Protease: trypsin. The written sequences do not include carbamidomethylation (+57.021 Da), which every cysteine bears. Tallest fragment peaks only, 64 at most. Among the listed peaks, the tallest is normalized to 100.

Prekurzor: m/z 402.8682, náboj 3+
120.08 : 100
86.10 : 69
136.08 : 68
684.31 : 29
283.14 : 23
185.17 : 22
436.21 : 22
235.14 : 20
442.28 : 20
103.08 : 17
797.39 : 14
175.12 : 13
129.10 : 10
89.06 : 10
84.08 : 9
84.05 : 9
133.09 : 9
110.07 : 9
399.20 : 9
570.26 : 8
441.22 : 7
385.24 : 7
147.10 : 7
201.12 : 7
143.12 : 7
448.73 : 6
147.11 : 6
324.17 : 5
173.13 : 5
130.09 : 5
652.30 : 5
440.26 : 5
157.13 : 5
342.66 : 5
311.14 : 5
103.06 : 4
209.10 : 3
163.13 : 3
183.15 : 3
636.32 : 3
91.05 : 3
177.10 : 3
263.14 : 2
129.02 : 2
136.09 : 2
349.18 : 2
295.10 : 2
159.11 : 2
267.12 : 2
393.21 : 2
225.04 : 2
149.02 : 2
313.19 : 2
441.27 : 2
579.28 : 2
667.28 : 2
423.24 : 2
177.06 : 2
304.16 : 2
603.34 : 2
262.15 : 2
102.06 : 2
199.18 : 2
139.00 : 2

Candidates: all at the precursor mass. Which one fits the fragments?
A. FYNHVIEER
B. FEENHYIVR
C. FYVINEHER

Choose C, FYVINEHER. Matched b and y ions: 4 for A, 1 for B and 10 for C.

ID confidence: 0.99
Peaks accounted for: 175.12 (y1+), 304.16 (y2+), 441.22 (y3+), 570.26 (y4+), 684.31 (y5+), 342.66 (y5++), 797.39 (y6+), 399.20 (y6++), 448.73 (y7++), 311.14 (b2+), 667.28 (y5-NH3+), 283.14 (a2+), 235.14 (int(YV-CO)), 263.14 (int(YV)), 84.05 (imm E-H2O), 86.10 (imm L/I), 102.06 (imm E), 110.07 (imm H), 120.08 (imm F), 136.08 (imm Y)